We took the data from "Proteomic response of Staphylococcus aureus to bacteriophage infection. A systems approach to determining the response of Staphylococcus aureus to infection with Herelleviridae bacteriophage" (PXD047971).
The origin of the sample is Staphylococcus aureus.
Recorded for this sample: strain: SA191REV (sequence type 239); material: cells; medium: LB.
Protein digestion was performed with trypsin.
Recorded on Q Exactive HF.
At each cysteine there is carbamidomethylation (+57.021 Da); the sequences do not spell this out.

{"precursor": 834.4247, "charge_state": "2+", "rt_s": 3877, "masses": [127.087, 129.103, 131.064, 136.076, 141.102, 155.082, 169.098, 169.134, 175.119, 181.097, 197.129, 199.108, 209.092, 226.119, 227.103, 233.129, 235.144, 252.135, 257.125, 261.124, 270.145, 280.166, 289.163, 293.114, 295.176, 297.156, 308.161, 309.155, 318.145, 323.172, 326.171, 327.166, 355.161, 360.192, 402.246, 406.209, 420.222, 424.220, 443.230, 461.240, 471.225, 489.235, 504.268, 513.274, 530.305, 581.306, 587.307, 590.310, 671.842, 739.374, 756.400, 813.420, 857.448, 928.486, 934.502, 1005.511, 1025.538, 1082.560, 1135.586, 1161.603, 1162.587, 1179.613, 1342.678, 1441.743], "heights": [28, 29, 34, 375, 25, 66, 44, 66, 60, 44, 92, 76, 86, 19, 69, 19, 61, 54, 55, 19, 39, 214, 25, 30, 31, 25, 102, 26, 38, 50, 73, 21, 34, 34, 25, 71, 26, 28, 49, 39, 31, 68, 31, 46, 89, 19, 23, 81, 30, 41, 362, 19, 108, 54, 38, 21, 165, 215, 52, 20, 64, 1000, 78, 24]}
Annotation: y1 +R 175.119; y2 +N 289.163; y3 +L 402.246; y4 +Q 530.305; y6 +PE 756.400; y7 +T 857.448; y8 +A 928.486; y9 +P 1025.538; y9²⁺ 513.274; y10 +G 1082.560; y11 +P 1179.613; y11²⁺ 590.310; y12 +Y 1342.678; y12²⁺ 671.842; y13 +V 1441.743; b2 +EP 227.103; b3 +V 326.171; b4 +Y 489.235; y6-NH3 739.374; y7-H2O²⁺ 420.222; y9-H2O²⁺ 504.268; y11-H2O 1161.603; y11-NH3 1162.587; y11-H2O²⁺ 581.306; b2-H2O 209.092; b3-H2O 308.161; b4-H2O 471.225; a2 199.108; a4 461.240; int. PG-CO 127.087; int. PA-CO 141.102; int. PG 155.082; int. PA 169.098; int. PV-CO 169.134; int. PV 197.129; int. GPA 226.119; int. YP-CO 233.129; int. PGP 252.135; int. YP 261.124; int. PAT 270.145; int. YPG 318.145; int. PGPA 323.172; int. GPAT 327.166; int. PEQ 355.161; int. PVY 360.192; int. PGPAT 424.220; imm Y 136.076
Suggested sequence: EPVYPGPATPEQLNR
Confidence in the match: confident, 99%
PTMs: none; Precursor error: +2.0 ppm; Matched intensity: 84%; Precursor neutral mass: 1666.835 Da